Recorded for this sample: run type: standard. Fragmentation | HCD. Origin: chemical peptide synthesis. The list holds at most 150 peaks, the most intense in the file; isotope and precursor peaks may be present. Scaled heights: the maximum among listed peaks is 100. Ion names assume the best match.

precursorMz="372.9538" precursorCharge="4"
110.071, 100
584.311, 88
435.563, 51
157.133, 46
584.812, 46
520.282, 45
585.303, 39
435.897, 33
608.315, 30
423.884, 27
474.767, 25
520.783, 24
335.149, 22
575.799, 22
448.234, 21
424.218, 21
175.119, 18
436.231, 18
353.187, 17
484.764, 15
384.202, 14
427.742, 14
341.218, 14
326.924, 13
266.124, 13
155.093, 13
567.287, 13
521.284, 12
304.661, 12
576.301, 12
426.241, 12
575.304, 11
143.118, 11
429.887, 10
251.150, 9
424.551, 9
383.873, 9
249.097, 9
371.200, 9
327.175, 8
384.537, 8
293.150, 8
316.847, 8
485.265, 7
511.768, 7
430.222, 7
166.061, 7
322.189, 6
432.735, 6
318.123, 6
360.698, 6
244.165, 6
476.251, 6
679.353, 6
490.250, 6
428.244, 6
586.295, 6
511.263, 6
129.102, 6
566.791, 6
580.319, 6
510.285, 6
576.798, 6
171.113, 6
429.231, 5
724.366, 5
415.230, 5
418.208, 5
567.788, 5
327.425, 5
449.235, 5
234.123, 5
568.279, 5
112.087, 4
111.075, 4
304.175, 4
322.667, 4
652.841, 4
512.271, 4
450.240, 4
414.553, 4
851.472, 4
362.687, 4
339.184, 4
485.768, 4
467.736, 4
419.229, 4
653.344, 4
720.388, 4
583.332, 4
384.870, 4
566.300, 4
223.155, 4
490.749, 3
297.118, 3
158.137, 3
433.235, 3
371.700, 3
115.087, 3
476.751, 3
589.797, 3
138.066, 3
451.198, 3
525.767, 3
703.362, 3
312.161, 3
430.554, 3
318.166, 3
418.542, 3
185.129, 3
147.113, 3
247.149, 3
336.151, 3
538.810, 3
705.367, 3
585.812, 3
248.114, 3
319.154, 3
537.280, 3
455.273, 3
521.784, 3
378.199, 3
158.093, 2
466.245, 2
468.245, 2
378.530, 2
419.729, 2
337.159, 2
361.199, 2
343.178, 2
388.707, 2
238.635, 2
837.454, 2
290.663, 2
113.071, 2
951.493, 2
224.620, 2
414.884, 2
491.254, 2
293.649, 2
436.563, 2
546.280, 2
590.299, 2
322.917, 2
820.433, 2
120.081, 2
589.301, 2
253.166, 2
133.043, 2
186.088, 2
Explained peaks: imm(H) 110.071, y9^2 584.311, y10^3 435.563, a2 157.133, y9^2+i 584.812, y8^2 520.282, y10^3+i 435.897, y8^2+i 520.783, y2 335.149, y9-NH3^2 575.799, y3 448.234, y1 175.119, y10^3+2i 436.231, y7^2 484.764, y6^2 427.742, y10^4 326.924, int. HQ 266.124, y8^2+2i 521.284, y9-NH3^2+i 576.301, int. IH 251.150, y5^2 371.200, y10^4+i 327.175, y4^2 293.150, y7^2+i 485.265, y8-NH3^2 511.768, y3-H2O 430.222, b3 322.189, y2-NH3 318.123, y7-NH3^2 476.251, y6^2+i 428.244, y9-NH3^2+2i 576.798, y5-NH3 724.366, y10^4+2i 327.425, y3+i 449.235, imm(R-NH3) 112.087, imm(H)+i 111.075, b3-H2O 304.175, y10^2 652.841, y8-NH3^2+i 512.271, y5-NH3^2 362.687, y7^2+2i 485.768, y6-NH3^2 419.229, y10^2+i 653.344, int. IH-CO 223.155, a2+i 158.137, y5^2+i 371.700, y7-NH3^2+i 476.751, b6^2 318.166, b2 185.129, y2+i 336.151, int. ANLR 455.273, y8^2+3i 521.784, y1-NH3 158.093, y6-NH3^2+i 419.729, int. HQA 337.159, y6-NH3 837.454, y7-NH3 951.493, y3^2 224.620, y4^2+i 293.649, y10^3+3i 436.563, imm(C(cam)) 133.043, int. AN 186.088
What it could be:
#1 AIHQANLRHLC(+57.02)R	99%
Chemical formula: C62H105N25O16S | Calculated mass: 1487.7892 Da | Mass error: -2.1 ppm | Explained intensity: 59% | Bond coverage: 10 of 11